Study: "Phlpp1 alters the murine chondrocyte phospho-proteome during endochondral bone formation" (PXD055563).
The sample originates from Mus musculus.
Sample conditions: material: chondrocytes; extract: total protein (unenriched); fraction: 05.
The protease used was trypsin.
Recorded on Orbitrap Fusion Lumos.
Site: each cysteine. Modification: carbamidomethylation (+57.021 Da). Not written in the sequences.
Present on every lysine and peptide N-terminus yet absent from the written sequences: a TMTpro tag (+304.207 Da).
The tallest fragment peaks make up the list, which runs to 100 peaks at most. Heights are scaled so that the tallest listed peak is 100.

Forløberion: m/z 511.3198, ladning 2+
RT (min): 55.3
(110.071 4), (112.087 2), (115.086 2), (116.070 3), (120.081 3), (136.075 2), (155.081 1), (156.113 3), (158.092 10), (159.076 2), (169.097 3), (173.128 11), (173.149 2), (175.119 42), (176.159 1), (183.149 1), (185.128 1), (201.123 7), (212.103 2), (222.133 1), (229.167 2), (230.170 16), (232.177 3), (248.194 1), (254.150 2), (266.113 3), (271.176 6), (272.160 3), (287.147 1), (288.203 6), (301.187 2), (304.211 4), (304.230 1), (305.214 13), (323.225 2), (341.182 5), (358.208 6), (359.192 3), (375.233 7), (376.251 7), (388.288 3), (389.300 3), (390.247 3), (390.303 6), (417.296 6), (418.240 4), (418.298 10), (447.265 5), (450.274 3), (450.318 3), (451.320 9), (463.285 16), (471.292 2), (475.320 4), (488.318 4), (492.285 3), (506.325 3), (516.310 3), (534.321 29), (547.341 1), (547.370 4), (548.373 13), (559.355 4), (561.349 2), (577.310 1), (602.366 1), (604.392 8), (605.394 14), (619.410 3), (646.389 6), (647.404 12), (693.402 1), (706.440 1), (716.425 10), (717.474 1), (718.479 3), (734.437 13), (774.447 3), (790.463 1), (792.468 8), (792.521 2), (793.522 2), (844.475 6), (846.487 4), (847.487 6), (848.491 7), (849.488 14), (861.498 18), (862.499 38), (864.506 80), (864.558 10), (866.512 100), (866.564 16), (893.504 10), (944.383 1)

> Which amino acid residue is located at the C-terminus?
Arginine [R].

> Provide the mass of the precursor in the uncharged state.
1020.625 Da, calculated as (m/z − 1.00728) × 2.

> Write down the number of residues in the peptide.
The peptide has 7 residues.

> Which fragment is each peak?
y1 at 175.119 | y2 at 288.203 | y3 at 375.233 | y4 at 488.318 | y5 at 559.355 | y6 at 646.389 | b1 at 376.251 | b2 at 463.285 | b3 at 534.321 | b4 at 647.404 | b5 at 734.437 | y1-NH3 at 158.092 | y2-NH3 at 271.176 | y3-NH3 at 358.208 | y4-NH3 at 471.292 | b3-H2O at 516.310 | b5-H2O at 716.425 | a3 at 506.325 | a4 at 619.410 | a5 at 706.440 | SAI-H2O internal at 254.150 | SAI internal at 272.160 | SAIS internal at 359.192 | R-NH3 immonium at 112.087 | tag ion at 305.214

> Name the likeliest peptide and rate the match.
ASAISIR (prob. 85%) / ASAISLR (prob. 15%)